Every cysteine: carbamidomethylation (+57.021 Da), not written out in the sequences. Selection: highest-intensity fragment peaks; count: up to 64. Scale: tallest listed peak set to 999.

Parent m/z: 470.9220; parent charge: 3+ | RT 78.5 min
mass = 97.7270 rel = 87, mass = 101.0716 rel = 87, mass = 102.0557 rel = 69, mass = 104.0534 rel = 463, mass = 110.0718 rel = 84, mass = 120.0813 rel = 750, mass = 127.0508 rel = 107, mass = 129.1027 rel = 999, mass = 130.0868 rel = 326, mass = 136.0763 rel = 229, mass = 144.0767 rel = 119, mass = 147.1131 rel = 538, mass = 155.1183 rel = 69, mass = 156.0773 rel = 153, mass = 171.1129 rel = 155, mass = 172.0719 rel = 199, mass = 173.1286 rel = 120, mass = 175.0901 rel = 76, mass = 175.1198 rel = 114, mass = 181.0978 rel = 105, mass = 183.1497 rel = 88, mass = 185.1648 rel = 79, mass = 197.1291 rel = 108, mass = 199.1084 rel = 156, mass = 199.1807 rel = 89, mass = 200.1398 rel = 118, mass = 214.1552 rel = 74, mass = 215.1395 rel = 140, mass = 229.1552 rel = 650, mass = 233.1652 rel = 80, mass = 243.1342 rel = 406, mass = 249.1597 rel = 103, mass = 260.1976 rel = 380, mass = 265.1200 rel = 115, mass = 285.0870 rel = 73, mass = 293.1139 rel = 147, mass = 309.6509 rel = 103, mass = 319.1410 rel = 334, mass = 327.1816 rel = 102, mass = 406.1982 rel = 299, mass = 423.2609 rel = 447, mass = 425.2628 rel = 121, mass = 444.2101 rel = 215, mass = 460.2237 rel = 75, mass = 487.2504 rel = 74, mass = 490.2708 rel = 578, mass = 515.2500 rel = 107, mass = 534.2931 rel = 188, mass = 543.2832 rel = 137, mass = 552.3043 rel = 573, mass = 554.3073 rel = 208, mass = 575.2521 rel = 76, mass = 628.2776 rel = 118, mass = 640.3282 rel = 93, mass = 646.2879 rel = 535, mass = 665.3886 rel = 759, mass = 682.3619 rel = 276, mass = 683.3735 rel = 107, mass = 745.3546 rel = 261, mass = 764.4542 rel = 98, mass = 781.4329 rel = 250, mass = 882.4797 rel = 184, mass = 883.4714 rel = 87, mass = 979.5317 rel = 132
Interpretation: NGFLPTVQEHLR (strong, 90%)
Monoisotopic mass: 1409.7415 Da
Mass error: +1.9 ppm
Backbone bonds with an ion: 9 of 11
From protein: Myotrophin (NEMVEDRAFT_v1g236771, A7RZ60)
Residues: 20-31
Taxon: Nematostella vectensis
Stretches of unproven order: N1-G2, H10-L11
Annotation: 175.1198 y1; 425.2628 y3; 554.3073 y4; 682.3619 y5; 781.4329 y6; 882.4797 y7; 979.5317 y8; 490.2708 y8++; 172.0719 b2; 319.1410 b3; 144.0767 a2; 101.0716 imm Q; 102.0557 imm E; 110.0718 imm H; 120.0813 imm F
Further peaks fit a co-eluting peptide: MAKEDAVIEYLK [z=3] - 147.1131 y1; 260.1976 y2; 423.2609 y3; 460.2237 b4; 552.3043 y4; 575.2521 b5; 646.2879 b6; 665.3886 y5; 745.3546 b7; 764.4542 y6

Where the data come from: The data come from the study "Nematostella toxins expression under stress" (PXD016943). The sample was sourced from Nematostella vectensis. The sample: material: whole polyps (3 females pooled); strain: North Carolina population; treatment: control (20 °C, normal conditions). Digested with trypsin. Spectra from Q Exactive, fragmentation method HCD.